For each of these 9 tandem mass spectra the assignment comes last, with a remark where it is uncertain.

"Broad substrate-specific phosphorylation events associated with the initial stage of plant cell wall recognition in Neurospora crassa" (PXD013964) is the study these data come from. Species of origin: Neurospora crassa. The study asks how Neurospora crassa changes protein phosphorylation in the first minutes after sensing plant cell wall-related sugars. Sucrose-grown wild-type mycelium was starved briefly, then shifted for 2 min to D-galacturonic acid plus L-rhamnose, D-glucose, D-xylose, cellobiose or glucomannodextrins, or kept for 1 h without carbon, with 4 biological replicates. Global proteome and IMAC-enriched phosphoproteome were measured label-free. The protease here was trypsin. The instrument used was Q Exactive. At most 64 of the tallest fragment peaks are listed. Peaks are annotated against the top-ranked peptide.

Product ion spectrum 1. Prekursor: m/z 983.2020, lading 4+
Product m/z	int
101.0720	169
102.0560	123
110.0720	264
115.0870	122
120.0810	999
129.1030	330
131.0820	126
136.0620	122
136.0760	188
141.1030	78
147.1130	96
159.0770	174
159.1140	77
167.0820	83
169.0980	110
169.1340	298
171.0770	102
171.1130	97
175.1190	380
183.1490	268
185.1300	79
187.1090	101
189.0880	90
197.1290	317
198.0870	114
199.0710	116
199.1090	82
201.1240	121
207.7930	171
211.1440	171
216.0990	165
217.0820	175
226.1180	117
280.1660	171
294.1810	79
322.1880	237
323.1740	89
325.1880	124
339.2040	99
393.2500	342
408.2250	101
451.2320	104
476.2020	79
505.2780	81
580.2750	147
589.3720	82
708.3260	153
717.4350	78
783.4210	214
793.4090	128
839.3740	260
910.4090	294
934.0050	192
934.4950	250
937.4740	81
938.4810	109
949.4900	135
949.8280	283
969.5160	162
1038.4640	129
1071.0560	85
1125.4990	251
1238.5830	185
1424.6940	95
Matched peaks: 175.12 is y1 +R | 322.19 is y2 +F | 451.23 is y3 +E | 226.12 is y3^2 | 580.28 is y4 +E | 708.33 is y5 +Q | 839.37 is y6 +M | 910.41 is y7 +A | 1038.46 is y8 +Q | 1125.50 is y9 +S | 1238.58 is y10 +L | 1424.69 is y12 +SV | 159.08 is b2 +SA | 476.20 is b5 +TDT | 1071.06 is y19-H3PO4^2 | 131.08 is a2 | 325.19 is PVQ internal | 101.07 is Imm-Q | 102.06 is Imm-E | 120.08 is Imm-F
Call: SATDTSNFDSEFTSVTPVLT[Phospho]PVQSVLSQAMQEEFR with an M+1 precursor - possible; alternatively SATDTSNFDSEFTSVT[Phospho]PVLTPVQSVLSQAMQEEFR with an M+1 precursor - unlikely; alternatively SATDTS[Phospho]NFDSEFTSVTPVLTPVQSVLSQAMQEEFR with an M+1 precursor - unlikely; alternatively SATDTSNFDS[Phospho]EFTSVTPVLTPVQSVLSQAMQEEFR with an M+1 precursor - unlikely
Measured neutral mass: 3928.779 Da (M+1 peak)

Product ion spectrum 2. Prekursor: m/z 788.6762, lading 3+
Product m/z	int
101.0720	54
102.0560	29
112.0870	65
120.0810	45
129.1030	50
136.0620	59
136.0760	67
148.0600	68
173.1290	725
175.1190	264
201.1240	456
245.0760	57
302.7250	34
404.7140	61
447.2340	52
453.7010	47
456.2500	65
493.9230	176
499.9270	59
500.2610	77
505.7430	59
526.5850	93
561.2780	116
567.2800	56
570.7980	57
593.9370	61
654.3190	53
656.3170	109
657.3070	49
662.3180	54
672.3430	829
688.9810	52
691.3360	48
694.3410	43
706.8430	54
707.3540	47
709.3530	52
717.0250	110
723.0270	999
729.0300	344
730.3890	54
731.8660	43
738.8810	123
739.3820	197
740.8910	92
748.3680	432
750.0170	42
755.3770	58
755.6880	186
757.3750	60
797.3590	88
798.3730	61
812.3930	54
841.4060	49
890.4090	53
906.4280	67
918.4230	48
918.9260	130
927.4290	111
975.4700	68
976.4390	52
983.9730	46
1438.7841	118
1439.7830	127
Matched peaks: 175.12 is y1 +R | 447.23 is y4 +GSQ | 672.34 is y7 +PGA | 798.37 is y16^2 | 201.12 is b2 +SL | 500.26 is y5-H2O | 755.38 is y8-H3PO4 | 456.25 is y9-H3PO4^2 | 570.80 is y12-H3PO4^2 | 890.41 is y18-H3PO4^2 | 706.84 is b15-H3PO4^2 | 797.36 is b16-H3PO4^2 | 173.13 is a2 | 755.69 is p-H3PO4^3 | 101.07 is Imm-Q | 112.09 is Imm-R-NH3
Call: SLIGDS[Phospho]DGGRSASART[Phospho]PGAGSQR with an M+1 precursor - likely; alternatively SLIGDSDGGRS[Phospho]ASART[Phospho]PGAGSQR with an M+1 precursor - unlikely
Species: Neurospora crassa
Measured neutral mass: 2363.007 Da (M+1 peak)

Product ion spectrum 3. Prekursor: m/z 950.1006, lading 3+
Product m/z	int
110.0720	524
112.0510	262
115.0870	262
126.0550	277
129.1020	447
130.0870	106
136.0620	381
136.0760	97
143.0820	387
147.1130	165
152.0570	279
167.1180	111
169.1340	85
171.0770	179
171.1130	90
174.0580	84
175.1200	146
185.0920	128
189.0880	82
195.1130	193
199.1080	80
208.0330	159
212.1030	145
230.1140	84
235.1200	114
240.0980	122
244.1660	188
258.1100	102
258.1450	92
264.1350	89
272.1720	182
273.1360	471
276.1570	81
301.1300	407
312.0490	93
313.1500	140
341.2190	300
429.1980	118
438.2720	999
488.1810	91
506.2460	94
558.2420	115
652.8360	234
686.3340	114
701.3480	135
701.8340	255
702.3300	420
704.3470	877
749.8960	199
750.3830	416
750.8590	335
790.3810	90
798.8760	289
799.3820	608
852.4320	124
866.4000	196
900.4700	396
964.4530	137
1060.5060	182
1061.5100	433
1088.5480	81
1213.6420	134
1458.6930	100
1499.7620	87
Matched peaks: 147.11 is y1 +K | 276.16 is y2 +E | 506.25 is y4 +TE | 704.35 is y6 +PT | 900.47 is y8 +PV | 1088.55 is y10 +ST | 143.08 is b2 +AA | 230.11 is b3 +S | 129.10 is y1-H2O | 130.09 is y1-NH3 | 258.15 is y2-H2O | 686.33 is y6-H2O | 1458.69 is y14-H3PO4 | 212.10 is b3-H2O | 313.15 is b4-H2O | 115.09 is a2 | 429.20 is PTTE internal | 558.24 is PTTEE internal
Call: AASTNGSDSSATLKAST[Phospho]ESTPVPTTEEK with an M+1 precursor - unlikely; alternatively AASTNGSDSSATLKAS[Phospho]TESTPVPTTEEK with an M+1 precursor - unlikely; alternatively AASTNGSDSSATLKASTEST[Phospho]PVPTTEEK with an M+1 precursor - unlikely; alternatively AASTNGSDSSATLKASTES[Phospho]TPVPTTEEK with an M+1 precursor - unlikely
Measured neutral mass: 2847.280 Da (M+1 peak)

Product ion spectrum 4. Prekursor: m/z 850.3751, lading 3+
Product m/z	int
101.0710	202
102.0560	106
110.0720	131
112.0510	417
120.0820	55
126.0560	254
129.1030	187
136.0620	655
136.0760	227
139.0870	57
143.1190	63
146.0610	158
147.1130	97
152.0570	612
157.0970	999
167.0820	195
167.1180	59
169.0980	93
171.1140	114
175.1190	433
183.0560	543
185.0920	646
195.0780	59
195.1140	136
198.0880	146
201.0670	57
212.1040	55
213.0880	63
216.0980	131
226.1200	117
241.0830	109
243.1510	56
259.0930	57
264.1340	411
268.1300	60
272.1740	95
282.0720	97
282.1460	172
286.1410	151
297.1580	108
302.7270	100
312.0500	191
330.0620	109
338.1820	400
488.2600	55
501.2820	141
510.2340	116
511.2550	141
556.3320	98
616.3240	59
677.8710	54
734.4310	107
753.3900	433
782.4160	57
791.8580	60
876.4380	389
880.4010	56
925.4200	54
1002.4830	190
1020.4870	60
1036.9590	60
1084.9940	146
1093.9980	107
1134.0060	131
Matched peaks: 175.12 is y1 +R | 488.26 is y4 +QQG | 616.32 is y5 +Q | 876.44 is y7 +PY | 185.09 is b2 +SP | 282.15 is b3 +P | 1002.48 is y9-H3PO4 | 1084.99 is y20-H3PO4^2 | 167.08 is b2-H2O | 264.13 is b3-H2O | 157.10 is a2 | 268.13 is PTS-H2O internal | 286.14 is PTS internal | 511.26 is PPTSQ internal | 101.07 is Imm-Q | 110.07 is Imm-H | 136.08 is Imm-Y
Call: SPPPPTSQPHSGYDGS[Phospho]PYQQQGR with an M+1 precursor - likely; alternatively SPPPPTSQPHS[Phospho]GYDGSPYQQQGR with an M+1 precursor - unlikely; alternatively SPPPPTS[Phospho]QPHSGYDGSPYQQQGR with an M+1 precursor - unlikely
Measured neutral mass: 2548.103 Da (M+1 peak)

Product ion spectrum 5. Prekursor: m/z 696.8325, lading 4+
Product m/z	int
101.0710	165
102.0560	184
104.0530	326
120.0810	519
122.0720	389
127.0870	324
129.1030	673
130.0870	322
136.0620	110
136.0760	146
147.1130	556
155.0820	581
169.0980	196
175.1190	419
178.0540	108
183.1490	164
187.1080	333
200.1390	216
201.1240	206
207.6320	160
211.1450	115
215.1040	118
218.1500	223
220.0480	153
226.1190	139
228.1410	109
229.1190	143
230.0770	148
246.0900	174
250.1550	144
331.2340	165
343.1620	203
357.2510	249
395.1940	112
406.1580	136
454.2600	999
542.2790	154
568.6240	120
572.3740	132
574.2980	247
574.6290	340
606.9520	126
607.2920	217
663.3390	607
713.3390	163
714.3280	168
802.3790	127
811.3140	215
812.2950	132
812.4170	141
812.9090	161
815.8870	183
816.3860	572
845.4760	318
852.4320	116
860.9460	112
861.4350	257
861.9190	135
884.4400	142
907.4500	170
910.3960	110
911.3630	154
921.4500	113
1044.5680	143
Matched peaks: 147.11 is y1 +K | 218.15 is y2 +A | 331.23 is y3 +I | 572.37 is y5 +LQ | 845.48 is y8 +GTD | 1044.57 is y10 +AQ | 228.14 is b2 +RA | 811.31 is b8 | 406.16 is b8^2 | 129.10 is y1-H2O | 130.09 is y1-NH3 | 200.14 is y2-H2O | 201.12 is y2-NH3 | 713.34 is b8-H3PO4 | 343.16 is IND internal | 101.07 is Imm-Q | 102.06 is Imm-E | 104.05 is Imm-M
Call: RAS[Phospho]SSANGVMNINDLEAQGTDLQIAK with an M+1 precursor - unlikely; alternatively RASS[Phospho]SANGVMNINDLEAQGTDLQIAK with an M+1 precursor - unlikely; alternatively RASSS[Phospho]ANGVMNINDLEAQGTDLQIAK with an M+1 precursor - unlikely; alternatively RAS[Phospho]SSAN[Deamidated]GVMNINDLEAQGTDLQIAK - unlikely
Species: Neurospora crassa
Measured neutral mass: 2783.301 Da (M+1 peak)

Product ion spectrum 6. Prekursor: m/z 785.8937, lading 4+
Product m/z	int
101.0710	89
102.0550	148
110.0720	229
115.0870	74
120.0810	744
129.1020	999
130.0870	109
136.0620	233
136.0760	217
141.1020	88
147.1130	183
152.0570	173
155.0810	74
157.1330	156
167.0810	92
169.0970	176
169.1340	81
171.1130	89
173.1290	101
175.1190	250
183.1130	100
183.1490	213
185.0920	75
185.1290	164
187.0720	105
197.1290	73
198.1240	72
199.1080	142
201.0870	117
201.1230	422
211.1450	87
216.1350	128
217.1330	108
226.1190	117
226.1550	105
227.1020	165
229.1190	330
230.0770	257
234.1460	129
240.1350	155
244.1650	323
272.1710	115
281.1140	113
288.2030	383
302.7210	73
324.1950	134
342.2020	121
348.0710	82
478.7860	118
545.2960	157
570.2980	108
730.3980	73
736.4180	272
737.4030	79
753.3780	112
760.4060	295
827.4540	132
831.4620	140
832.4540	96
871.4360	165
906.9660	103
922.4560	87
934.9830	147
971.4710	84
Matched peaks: 147.11 is y1 +K | 244.17 is y2 +P | 730.40 is y8 | 831.46 is y9 +T | 216.14 is b2 +SK | 922.46 is b17^2 | 129.10 is y1-H2O | 130.09 is y1-NH3 | 226.16 is y2-H2O | 198.12 is b2-H2O | 199.11 is b2-NH3 | 101.07 is Imm-Q | 136.08 is Imm-Y
Call: SKDGDIQRPQTSKYPAASS[Phospho]PITSGTAGLPK with an M+2 precursor - unlikely; alternatively SKDGDIQRPQTSKYPAAS[Phospho]SPITSGTAGLPK with an M+2 precursor - unlikely; alternatively SKDGDIQRPQTSKY[Phospho]PAASSPITSGTAGLPK with an M+2 precursor - unlikely
Measured neutral mass: 3139.546 Da (M+2 peak)

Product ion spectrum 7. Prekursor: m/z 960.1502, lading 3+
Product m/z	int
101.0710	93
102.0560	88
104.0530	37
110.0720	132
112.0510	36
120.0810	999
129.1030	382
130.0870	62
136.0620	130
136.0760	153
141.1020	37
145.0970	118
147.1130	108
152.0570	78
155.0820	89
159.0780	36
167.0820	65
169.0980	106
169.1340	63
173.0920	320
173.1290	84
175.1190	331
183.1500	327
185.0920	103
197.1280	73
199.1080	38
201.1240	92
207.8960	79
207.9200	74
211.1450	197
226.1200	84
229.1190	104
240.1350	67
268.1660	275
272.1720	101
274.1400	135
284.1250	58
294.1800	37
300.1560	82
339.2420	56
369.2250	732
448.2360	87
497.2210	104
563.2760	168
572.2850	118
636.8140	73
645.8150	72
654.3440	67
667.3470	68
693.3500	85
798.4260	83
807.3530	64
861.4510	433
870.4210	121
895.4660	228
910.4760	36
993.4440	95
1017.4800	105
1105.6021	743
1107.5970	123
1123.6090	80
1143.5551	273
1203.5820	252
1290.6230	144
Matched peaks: 175.12 is y1 +R | 272.17 is y2 +P | 369.23 is y3 +P | 993.44 is y9 | 497.22 is y9^2 | 1203.58 is y11 +PL | 173.09 is b2 +TA | 274.14 is b3 +T | 1143.56 is b11 | 572.29 is b11^2 | 1290.62 is b12 +F | 645.82 is b12^2 | 895.47 is y9-H3PO4 | 448.24 is y9-H3PO4^2 | 1105.60 is y11-H3PO4 | 155.08 is b2-H2O | 563.28 is b11-H2O^2 | 636.81 is b12-H2O^2 | 693.35 is b13-H2O^2 | 145.10 is a2 | 167.08 is PS-H2O internal | 169.13 is VP-CO internal | 173.13 is TV-CO internal | 183.15 is PI-CO internal | 185.09 is PS internal | 197.13 is VP internal | 199.11 is TP internal | 201.12 is TV internal | 211.15 is PI internal | 339.24 is PIK internal | 654.34 is PIKGEE internal | 102.06 is Imm-E | 120.08 is Imm-F
Call: TATPIKGEETDFLATVPLPSSSVS[Phospho]PPR with an M+1 precursor - possible; alternatively TATPIKGEETDFLATVPLPSSS[Phospho]VSPPR with an M+1 precursor - unlikely; alternatively TATPIKGEETDFLATVPLPS[Phospho]SSVSPPR with an M+1 precursor - unlikely; alternatively TATPIKGEETDFLATVPLPSS[Phospho]SVSPPR with an M+1 precursor - unlikely
Species: Neurospora crassa
Measured neutral mass: 2877.429 Da (M+1 peak)

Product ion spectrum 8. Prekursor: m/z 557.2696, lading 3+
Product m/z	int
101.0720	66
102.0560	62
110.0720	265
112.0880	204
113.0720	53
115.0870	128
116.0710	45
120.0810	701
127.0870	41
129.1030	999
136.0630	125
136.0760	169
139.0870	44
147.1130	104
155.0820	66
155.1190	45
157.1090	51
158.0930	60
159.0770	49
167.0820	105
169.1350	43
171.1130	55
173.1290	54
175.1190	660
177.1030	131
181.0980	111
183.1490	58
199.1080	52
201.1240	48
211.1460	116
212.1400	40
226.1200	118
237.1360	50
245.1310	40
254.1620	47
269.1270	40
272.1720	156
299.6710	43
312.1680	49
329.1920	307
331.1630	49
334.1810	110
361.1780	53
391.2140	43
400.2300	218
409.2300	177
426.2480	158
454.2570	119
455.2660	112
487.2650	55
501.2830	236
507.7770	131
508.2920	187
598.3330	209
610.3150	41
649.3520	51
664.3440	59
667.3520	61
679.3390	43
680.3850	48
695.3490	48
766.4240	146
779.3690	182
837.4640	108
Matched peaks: 175.12 is y1 +R | 329.19 is y3 +PG | 400.23 is y4 +A | 501.28 is y5 +T | 598.33 is y6 +P | 299.67 is y6^2 | 331.16 is b3 +KSD | 157.11 is y1-H2O | 158.09 is y1-NH3 | 312.17 is y3-NH3 | 667.35 is y7-H3PO4 | 334.18 is y7-H3PO4^2 | 766.42 is y8-H3PO4 | 837.46 is y9-H3PO4 | 199.11 is b2-NH3 | 226.12 is APG internal | 102.06 is Imm-E | 112.09 is Imm-R-NH3 | 120.08 is Imm-F
Call: KSDKFEAVS[Phospho]PTAPGR - probable
Elemental formula: C69H113N20O26P
Theoretical neutral mass: 1668.7873 Da
Precursor mass error: -0.2 ppm
Measured neutral mass: 1668.787 Da

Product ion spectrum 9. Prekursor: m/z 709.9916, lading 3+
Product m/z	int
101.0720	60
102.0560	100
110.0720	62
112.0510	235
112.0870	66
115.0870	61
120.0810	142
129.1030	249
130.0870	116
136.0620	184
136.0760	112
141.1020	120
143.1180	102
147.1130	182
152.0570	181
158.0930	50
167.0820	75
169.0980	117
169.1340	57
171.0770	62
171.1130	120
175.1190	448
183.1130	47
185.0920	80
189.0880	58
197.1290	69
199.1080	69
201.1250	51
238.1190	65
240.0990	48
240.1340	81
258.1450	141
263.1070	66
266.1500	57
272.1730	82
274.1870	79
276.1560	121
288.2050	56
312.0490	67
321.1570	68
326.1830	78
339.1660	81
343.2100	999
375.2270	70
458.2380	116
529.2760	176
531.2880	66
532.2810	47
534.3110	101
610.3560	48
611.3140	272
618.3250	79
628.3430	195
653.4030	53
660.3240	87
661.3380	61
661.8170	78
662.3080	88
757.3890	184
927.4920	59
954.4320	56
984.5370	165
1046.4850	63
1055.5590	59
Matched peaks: 175.12 is y1 +R | 343.21 is y3 +PA | 458.24 is y4 +D | 529.28 is y5 +A | 628.34 is y6 +V | 757.39 is y7 +E | 927.49 is y9 +GL | 1055.56 is y11 +AG | 189.09 is b2 +ST | 158.09 is y1-NH3 | 326.18 is y3-NH3 | 611.31 is y6-NH3 | 171.08 is b2-H2O | 102.06 is Imm-E | 112.09 is Imm-R-NH3
Call: STSTS[Phospho]PSVSSAAGGLEVADPAR with an M+1 precursor - possible; alternatively STSTSPS[Phospho]VSSAAGGLEVADPAR with an M+1 precursor - unlikely; alternatively STSTSPSVS[Phospho]SAAGGLEVADPAR with an M+1 precursor - unlikely; alternatively STS[Phospho]TSPSVSSAAGGLEVADPAR with an M+1 precursor - unlikely
Measured neutral mass: 2126.953 Da (M+1 peak)